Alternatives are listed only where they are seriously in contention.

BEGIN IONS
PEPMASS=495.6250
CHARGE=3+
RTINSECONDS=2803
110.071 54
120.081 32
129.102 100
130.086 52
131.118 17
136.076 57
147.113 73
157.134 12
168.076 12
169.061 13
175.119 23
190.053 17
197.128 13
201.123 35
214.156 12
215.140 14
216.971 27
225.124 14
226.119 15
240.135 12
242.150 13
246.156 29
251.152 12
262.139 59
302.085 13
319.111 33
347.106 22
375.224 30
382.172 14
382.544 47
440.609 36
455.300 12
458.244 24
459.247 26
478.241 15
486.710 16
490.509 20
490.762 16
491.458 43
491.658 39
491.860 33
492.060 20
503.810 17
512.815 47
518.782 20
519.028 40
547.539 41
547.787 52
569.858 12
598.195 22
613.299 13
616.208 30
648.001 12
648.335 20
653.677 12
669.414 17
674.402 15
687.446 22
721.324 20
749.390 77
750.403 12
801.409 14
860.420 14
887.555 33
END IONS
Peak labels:
- 129.102: y1-H2O
- 147.113: y1
- 110.071: H immonium
- 130.086: y1-NH3
- 512.815: y9++
- 887.555: y8
- 687.446: y6
- 503.810: y9-H2O++
- 669.414: y12++
Sequence: M[+15.9949]SLIHSIATRVIK
Match confidence: 90%
Precursor mass error: -0.9 ppm
Explained intensity: 24%
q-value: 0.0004
From protein: Mediator of RNA polymerase II transcription subunit 23 (Med23, Q80YQ2)
Residues whose order the peaks leave open: S2-I4, S6-I7, A8-I12

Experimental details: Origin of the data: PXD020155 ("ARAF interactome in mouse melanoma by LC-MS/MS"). Organism(s): Mus musculus. Sample conditions: strain: NRAS-mutated mouse melanoma cells; material: cultured melanoma cells; medium: HAM F-12 with 10% fetal bovine serum; extract: anti-ARAF immunoprecipitation, on-bead tryptic digest. The proteins underwent trypsin digestion. The spectra come from Q Exactive HF-X, and fragmentation was by HCD.